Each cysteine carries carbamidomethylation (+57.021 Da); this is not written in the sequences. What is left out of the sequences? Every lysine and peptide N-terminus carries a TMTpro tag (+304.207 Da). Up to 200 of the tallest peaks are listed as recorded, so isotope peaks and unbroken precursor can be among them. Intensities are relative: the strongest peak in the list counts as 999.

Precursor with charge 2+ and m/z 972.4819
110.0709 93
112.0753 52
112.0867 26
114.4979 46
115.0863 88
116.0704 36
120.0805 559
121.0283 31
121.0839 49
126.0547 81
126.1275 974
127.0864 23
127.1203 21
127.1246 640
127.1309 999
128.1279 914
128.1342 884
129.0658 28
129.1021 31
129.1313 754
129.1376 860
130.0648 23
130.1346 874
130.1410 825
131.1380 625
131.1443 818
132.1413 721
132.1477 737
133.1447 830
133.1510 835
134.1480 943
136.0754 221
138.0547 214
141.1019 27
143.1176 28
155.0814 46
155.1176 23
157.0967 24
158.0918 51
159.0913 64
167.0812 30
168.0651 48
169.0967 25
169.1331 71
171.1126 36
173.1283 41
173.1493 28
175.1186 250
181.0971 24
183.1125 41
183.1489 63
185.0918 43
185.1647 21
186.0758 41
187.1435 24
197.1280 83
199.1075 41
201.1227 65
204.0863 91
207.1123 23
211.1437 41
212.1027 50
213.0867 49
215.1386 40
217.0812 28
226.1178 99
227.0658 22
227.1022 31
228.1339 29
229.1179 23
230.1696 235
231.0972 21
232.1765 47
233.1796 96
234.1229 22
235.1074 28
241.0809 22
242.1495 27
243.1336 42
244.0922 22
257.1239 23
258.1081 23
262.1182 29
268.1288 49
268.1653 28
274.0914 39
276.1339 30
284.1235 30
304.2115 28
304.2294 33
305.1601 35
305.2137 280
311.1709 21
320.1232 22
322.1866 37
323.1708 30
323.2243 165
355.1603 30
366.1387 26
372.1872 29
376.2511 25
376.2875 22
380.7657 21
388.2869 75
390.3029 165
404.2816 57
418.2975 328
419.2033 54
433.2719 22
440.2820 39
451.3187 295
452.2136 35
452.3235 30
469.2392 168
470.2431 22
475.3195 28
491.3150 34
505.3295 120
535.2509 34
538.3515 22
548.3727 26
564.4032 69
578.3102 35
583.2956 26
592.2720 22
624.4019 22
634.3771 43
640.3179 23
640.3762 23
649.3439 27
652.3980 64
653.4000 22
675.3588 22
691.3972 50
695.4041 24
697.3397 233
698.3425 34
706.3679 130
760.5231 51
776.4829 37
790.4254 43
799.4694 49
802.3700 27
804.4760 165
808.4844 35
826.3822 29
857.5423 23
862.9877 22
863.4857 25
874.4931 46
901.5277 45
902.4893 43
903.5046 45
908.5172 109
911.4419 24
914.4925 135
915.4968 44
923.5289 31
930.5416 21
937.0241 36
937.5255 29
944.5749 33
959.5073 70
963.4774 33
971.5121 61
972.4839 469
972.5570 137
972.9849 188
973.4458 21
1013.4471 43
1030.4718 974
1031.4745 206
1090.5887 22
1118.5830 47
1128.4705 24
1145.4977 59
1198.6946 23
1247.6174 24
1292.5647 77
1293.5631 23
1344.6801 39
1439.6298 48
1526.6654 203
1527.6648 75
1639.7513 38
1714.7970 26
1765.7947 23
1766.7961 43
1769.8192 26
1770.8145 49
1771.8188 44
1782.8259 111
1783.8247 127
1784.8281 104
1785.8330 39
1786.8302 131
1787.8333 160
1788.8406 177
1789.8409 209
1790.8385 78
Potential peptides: {"ISFFDGFEGGFNFR": 0.99}
PTMs: only the fixed ones
Elemental formula: C87[13C]7H127N19[15N]2O24
Mass error: -2.4 ppm
Intensity explained: 71%
Taxon: Homo sapiens
Neutral mass: 1942.949 Da
Order not fixed by the main ion series: G6-F7, F11-N12
Interpreted peaks:
175.1186	y1
322.1866	y2
583.2956	y4
640.3179	y5
697.3397	y6
826.3822	y7
1030.4718	y9
1145.4977	y10
1292.5647	y11
1439.6298	y12
1526.6654	y13
418.2975	b1
505.3295	b2
652.3980	b3
799.4694	b4
914.4925	b5
1118.5830	b7
1247.6174	b8
158.0918	y1-NH3
305.1601	y2-NH3
419.2033	y3-NH3
1013.4471	y9-NH3
1128.4705	y10-NH3
390.3029	a1
624.4019	a3
1090.5887	a7
963.4774	precursor-H2O 2+
972.4839	precursor 2+
207.1123	int. SF-CO
234.1229	int. FN-CO
235.1074	int. SF
244.0922	int. EGG
262.1182	int. FN
320.1232	int. FDG
112.0867	R-NH3 immonium
120.0805	F immonium
305.2137	whole tag
126.1275	tag reporter
127.1203	tag reporter
127.1246	tag reporter
127.1309	tag reporter
128.1279	tag reporter
128.1342	tag reporter
129.1313	tag reporter
129.1376	tag reporter
130.1346	tag reporter
130.1410	tag reporter
131.1380	tag reporter
131.1443	tag reporter
132.1413	tag reporter
132.1477	tag reporter
133.1447	tag reporter
133.1510	tag reporter
134.1480	tag reporter
121.0839	F immonium isotope
653.4000	b3 isotope
698.3425	y6 isotope
915.4968	b5 isotope
972.9849	precursor 2+ isotope
1031.4745	y9 isotope
1293.5631	y11 isotope
1527.6648	y13 isotope

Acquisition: Taxonomy: Homo sapiens. The peptides come from proteins digested with trypsin. Measured on Orbitrap Exploris 480 (HCD).